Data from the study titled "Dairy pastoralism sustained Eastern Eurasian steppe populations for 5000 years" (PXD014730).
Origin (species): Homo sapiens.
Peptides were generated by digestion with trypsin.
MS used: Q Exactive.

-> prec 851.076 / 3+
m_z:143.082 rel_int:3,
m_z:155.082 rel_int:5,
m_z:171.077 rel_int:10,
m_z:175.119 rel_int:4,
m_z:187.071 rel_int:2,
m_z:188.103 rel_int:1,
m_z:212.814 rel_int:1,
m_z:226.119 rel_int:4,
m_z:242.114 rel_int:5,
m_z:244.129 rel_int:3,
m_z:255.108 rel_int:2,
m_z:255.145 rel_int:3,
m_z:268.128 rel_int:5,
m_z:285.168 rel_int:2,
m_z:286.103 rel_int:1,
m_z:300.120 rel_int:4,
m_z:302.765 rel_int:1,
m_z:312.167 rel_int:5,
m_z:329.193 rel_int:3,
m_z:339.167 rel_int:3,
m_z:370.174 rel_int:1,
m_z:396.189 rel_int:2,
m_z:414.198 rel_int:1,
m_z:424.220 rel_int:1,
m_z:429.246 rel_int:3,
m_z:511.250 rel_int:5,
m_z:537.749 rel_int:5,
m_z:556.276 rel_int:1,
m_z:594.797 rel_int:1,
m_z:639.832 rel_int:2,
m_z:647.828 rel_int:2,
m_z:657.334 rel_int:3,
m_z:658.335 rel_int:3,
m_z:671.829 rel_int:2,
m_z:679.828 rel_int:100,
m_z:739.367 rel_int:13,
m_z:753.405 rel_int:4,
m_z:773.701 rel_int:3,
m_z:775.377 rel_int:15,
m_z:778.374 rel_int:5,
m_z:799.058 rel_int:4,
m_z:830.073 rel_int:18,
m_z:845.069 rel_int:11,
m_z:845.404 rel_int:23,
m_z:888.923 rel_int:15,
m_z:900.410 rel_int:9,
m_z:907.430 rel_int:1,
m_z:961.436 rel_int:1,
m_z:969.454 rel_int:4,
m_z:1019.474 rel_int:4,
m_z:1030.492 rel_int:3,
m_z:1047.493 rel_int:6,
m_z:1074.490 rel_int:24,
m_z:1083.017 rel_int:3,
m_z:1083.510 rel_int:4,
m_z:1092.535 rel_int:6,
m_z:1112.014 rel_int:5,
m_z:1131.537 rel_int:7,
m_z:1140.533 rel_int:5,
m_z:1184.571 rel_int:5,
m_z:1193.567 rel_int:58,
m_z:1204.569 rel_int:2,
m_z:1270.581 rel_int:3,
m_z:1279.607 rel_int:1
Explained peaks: no assignments
Ranked matches: unidentified